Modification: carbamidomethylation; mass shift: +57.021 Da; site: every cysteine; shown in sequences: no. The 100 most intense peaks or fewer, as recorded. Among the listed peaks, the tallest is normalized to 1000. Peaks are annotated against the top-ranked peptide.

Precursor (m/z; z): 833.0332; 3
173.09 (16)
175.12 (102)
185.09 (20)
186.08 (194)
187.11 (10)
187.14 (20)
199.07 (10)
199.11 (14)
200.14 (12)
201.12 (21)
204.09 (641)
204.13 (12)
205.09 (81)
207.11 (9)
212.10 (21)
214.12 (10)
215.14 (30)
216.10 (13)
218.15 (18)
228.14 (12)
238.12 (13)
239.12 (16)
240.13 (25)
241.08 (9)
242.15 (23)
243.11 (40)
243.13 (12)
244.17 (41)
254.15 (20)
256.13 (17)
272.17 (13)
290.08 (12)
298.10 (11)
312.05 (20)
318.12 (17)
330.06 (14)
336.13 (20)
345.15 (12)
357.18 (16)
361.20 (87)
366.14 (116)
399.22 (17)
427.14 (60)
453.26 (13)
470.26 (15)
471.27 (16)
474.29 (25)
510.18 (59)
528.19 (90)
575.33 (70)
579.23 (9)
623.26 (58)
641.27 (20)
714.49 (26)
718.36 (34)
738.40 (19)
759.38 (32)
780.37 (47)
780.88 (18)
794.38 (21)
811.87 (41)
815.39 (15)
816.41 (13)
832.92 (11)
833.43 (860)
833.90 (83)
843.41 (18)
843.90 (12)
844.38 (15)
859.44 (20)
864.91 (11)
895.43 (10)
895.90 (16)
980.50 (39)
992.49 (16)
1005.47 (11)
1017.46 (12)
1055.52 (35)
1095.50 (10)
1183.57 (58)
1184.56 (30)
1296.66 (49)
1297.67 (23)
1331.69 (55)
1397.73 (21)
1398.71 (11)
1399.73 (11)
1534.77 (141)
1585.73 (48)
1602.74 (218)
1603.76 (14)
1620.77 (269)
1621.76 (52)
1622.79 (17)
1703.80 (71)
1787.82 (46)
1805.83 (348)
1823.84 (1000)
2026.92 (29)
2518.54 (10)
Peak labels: 175.12: y1 | 361.20: y2 | 474.29: y3 | 575.33: y4 | 738.40: y5 | 980.50: y7 | 1331.69: y10 | 290.08: b2 | 427.14: b3 | 641.27: b5 | 510.18: b4-18 | 623.26: b5-18 | 186.08: oxonium HexNAc-H2O | 204.09: oxonium HexNAc | 366.14: oxonium HexHexNAc | 528.19: oxonium Hex2HexNAc | 1620.77: Y0 | 1823.84: Y1 | 2026.92: Y2 | 187.14: internal-TI-28 | 215.14: internal-TI | 239.12: internal-HT | 242.15: internal-IQ | 243.11: internal-QN | 205.09: oxonium HexNAc iso1 | 1621.76: Y0 iso1
Match: ECHTIQNYTLWR plus an N-glycan near 876 Da; its composition is open
Estimated confidence: fairly confident, 90%
Other candidates: n/a

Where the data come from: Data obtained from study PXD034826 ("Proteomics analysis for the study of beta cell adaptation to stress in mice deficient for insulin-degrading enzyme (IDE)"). Sample origin: Mus musculus. Sample conditions: strain: NOD; material: pancreatic islets. Protease used: trypsin. The mass spectrometer was timsTOF. Charge deconvolution was applied to those fragments whose charge was readable.